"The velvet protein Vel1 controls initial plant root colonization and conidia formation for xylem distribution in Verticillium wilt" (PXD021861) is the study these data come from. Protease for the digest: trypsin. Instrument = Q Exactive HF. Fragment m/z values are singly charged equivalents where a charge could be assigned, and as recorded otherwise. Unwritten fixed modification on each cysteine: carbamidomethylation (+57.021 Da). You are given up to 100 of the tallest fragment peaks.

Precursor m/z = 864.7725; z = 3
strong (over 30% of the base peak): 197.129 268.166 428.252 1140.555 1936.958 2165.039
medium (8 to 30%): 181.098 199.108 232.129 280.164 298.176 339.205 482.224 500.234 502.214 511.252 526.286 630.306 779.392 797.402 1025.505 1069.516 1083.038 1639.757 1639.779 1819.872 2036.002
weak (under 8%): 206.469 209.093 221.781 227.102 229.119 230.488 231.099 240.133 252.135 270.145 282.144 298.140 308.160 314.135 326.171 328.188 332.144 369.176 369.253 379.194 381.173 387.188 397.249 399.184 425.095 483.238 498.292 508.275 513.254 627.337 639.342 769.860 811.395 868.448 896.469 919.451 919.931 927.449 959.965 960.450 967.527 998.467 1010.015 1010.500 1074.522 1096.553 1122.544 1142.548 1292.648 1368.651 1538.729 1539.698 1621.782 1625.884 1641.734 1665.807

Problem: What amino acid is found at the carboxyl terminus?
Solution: A, that is, alanine.

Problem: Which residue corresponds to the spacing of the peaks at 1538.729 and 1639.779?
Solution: The separation is 101.050, consistent with threonine (T) at residue mass 101.048.

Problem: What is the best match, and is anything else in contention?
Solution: KEEDKPAEAAAPATETPTVVEPVAAA [99%]

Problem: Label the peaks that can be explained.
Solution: 181.098 int(TP-H2O) | 197.129 int(PV) | 199.108 int(TP) | 209.093 int(EP-H2O) | 227.102 int(EP) | 229.119 int(VE) | 231.099 int(TE) | 232.129 y3 | 240.133 b2-H2O | 252.135 int(PAT-H2O) | 268.166 int(PVA) | 270.145 int(PAT) | 280.164 int(PTV-H2O) | 298.140 int(PAE) | 298.176 int(PTV) | 308.160 int(VEP-H2O) | 314.135 int(TET-H2O) | 326.171 int(VEP) | 328.188 int(VVE) | 332.144 int(TET) | 339.205 int(PVAA) | 369.176 b3-H2O | 387.188 b3 | 428.252 y5 | 500.234 int(PATET) | 502.214 b4 | 511.252 int(PAEAAA) | 526.286 int(PTVVE) | 630.306 b5 | 769.860 b15++ | 811.395 b16-H2O++ | 919.451 b18++ | 927.449 b8 | 959.965 b19-H2O++ | 960.450 b19-NH3++ | 998.467 b9 | 1010.015 b20-NH3++ | 1069.516 b10 | 1074.522 b21-NH3++ | 1083.038 b21++ | 1122.544 b11-H2O | 1140.555 b11 | 1538.729 b15 | 1621.782 b16-H2O | 1639.779 b16 | 1819.872 b18-H2O | 1936.958 b19 | 2036.002 b20 | 2165.039 b21

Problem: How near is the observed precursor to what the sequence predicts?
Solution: A theoretical m/z of 864.7728 puts the error at -0.4 ppm.

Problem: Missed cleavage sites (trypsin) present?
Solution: The chain stayed uncut after K1, which makes 1.

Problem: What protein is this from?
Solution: Meiotic expression up-regulated protein 6 PH domain-containing protein (VDGE_06856, A0A444S836), residues 239 to 264 (other genes whose proteins hold it: 1).

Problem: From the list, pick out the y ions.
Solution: y3 and y5.